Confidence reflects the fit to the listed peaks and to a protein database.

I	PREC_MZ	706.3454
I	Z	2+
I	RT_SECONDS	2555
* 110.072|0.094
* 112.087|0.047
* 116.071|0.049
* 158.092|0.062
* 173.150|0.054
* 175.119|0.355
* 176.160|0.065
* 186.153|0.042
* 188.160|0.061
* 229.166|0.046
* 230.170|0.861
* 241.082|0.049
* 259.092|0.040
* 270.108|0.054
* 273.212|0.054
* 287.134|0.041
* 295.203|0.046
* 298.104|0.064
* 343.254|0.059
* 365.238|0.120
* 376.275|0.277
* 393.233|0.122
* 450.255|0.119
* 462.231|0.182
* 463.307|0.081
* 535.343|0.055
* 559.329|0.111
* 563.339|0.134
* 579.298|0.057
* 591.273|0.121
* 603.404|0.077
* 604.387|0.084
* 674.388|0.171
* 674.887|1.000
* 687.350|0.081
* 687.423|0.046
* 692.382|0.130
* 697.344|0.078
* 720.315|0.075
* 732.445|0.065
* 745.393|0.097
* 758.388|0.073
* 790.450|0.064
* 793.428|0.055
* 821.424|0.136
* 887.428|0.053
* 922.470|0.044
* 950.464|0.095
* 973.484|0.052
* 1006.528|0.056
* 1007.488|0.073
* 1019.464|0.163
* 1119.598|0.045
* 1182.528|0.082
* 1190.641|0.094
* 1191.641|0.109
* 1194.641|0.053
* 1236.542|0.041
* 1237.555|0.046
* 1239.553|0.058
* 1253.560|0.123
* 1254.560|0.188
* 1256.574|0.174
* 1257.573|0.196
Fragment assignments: 112.087: immonium R-NH3, 158.092: y1-NH3, 175.119: y1, 230.170: cleaved tag, 287.134: y2-NH3, 365.238: a1, 393.233: b1, 450.255: b2, 462.231: y4, 535.343: a3, 563.339: b3, 591.273: y5, 692.382: b4, 697.344: precursor-H2O++, 720.315: y6, 793.428: a5, 821.424: b5, 922.470: a6, 950.464: b6, 1007.488: b7, 1019.464: y9
Ranking: {"(tmt)-YGIEEEGTER": "very strong, 99%"}
Mods: a TMT 6/10/11-plex tag on the N-terminus
Matched intensity: 41%
Cleavages seen: 8 of 9
Protein match: Obscurin (OBSCN, A0A9L0SKN7)
Taxon: Equus caballus
Measured neutral mass: 1410.676 Da
Order taken from the database: T8-E9

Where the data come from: Sample organism: Equus caballus. The sample: strain: Warmblood; material: gluteus medius muscle; mixed groups: myofibrillar myopathy and control horses in one TMT10 set; extract: RIPA buffer protein extract, tryptic peptides. For digestion, trypsin was used. The peptides were measured on Q Exactive HF.